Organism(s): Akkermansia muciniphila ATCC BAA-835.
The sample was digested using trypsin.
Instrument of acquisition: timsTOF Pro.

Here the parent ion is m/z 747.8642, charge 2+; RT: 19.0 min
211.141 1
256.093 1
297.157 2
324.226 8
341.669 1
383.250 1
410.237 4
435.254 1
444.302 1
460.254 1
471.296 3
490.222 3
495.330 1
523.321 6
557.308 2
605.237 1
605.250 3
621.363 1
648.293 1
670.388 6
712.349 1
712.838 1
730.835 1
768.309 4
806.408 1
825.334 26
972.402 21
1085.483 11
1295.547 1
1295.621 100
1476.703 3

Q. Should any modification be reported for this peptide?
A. Modifications to report: none.

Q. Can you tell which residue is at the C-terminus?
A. Arginine (R)

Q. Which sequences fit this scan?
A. {"AQPLLFGYDEADR": "99%"}

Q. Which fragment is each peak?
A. 211.141 int(PL), 297.157 b3, 324.226 int(PLL), 410.237 b4, 471.296 int(PLLF), 490.222 y4, 495.330 a5, 523.321 b5, 605.250 y5, 670.388 b6, 712.349 y12 2+, 768.309 y6, 825.334 y7, 972.402 y8, 1085.483 y9, 1295.621 y11

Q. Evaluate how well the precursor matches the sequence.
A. From the calculated m/z, 747.8648, an error of -0.8 ppm follows.